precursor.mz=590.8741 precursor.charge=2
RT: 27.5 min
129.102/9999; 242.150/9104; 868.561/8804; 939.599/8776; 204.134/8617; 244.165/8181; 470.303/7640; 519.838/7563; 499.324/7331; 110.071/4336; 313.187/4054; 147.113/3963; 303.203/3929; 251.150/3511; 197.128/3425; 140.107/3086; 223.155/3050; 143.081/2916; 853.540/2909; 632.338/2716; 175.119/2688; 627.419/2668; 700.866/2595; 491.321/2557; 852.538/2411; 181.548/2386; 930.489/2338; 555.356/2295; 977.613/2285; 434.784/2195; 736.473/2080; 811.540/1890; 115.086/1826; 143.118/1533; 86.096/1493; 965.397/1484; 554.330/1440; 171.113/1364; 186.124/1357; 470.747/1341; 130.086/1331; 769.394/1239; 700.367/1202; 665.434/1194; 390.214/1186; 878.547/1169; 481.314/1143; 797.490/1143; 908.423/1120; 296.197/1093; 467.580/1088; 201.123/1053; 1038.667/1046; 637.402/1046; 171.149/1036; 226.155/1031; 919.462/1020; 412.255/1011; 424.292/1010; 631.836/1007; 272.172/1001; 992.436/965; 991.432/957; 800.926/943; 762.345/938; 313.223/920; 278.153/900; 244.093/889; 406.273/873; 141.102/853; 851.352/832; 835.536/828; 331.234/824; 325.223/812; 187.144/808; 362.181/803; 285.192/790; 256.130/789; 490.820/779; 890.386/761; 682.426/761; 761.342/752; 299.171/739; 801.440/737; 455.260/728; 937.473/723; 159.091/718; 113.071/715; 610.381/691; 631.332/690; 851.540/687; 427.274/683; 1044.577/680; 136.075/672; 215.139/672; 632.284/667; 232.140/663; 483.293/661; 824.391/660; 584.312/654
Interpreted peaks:
115.086 → a(2)
129.102 → y(1)-H2O
130.086 → y(1)-NH3
143.081 → b(2)
143.118 → AV-CO internal
147.113 → y(1)
171.113 → AV internal
186.124 → y(2)-H2O
197.128 → PV internal
204.134 → y(2)
226.155 → KP internal
242.150 → b(3)
285.192 → y(3)-H2O
296.197 → PVV internal
299.171 → AVAG internal
303.203 → y(3)
313.187 → b(4)
313.223 → K(prop)K internal
325.223 → KPV internal
406.273 → y(7)^2
412.255 → VAGK(prop) internal
424.292 → KPVV internal
434.784 → y(8)^2
470.303 → y(9)^2
499.324 → y(5)
519.838 → y(10)^2
554.330 → b(6)
555.356 → y(11)^2
627.419 → y(6)
682.426 → b(7)
811.540 → y(7)
851.540 → y(8)-NH3
868.561 → y(8)
878.547 → b(9)
939.599 → y(9)
977.613 → b(10)
1038.667 → y(10)
ID: AAVAGK(prop)KPVVGK 90%
PTMs: propionylation on K6
Elemental formula: C54H97N15O14
Calculated mass: 1179.7339 Da
Mass error: -0.3 ppm
Intensity explained: 57%
Cleavages seen: 10 of 11
From protein: Large ribosomal subunit protein uL4 (RPL4, P36578)
Location: 369-380
Species: Homo sapiens
Residues the ladder does not order: P8-V9

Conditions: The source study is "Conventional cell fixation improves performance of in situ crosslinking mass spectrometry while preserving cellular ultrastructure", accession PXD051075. The study's record names Escherichia coli and Homo sapiens. Enzymatic digestion was performed using trypsin. MS2 spectra: HCD, acquired on Orbitrap Eclipse.